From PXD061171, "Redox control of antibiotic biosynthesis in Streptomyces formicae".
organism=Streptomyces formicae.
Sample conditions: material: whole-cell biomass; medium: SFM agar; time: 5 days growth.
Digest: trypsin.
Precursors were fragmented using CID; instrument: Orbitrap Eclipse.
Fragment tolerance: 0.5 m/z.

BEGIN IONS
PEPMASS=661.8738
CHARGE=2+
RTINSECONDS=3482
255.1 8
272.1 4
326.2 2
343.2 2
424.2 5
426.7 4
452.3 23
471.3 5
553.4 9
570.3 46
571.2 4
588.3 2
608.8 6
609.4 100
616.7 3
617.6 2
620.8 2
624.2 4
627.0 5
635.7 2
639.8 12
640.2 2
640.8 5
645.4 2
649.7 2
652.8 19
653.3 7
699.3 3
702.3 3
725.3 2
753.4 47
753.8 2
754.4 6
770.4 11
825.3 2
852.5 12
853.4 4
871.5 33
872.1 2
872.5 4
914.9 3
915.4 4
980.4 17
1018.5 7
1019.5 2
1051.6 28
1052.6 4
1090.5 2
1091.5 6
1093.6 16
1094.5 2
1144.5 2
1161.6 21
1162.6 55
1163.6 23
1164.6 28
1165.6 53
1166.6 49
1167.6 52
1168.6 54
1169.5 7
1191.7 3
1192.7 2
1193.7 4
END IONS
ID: [+304.2071]-FTAEVQAPR
Assignment confidence: secure, 99%
Calculated monoisotopic mass: 1321.7315 Da | Matched intensity: 32% | Cleavages seen: 6 of 8 | Species: Streptomyces formicae | Neutral mass: 1321.733 Da
Fragment ions: 753.4 b4+; 570.3 y5+; 871.5 y8+; 1051.6 b7+; 452.3 b1+; 652.8 precursor-H2O++; 980.4 b6+; 852.5 b5+; 770.4 y7+; 553.4 b2+; 255.1 y2-NH3+; 471.3 y4+; 424.2 a1+; 272.1 y2+; 1052.6 b7+ isotope; 571.2 y5+ isotope; 326.2 y3-NH3+; 343.2 y3+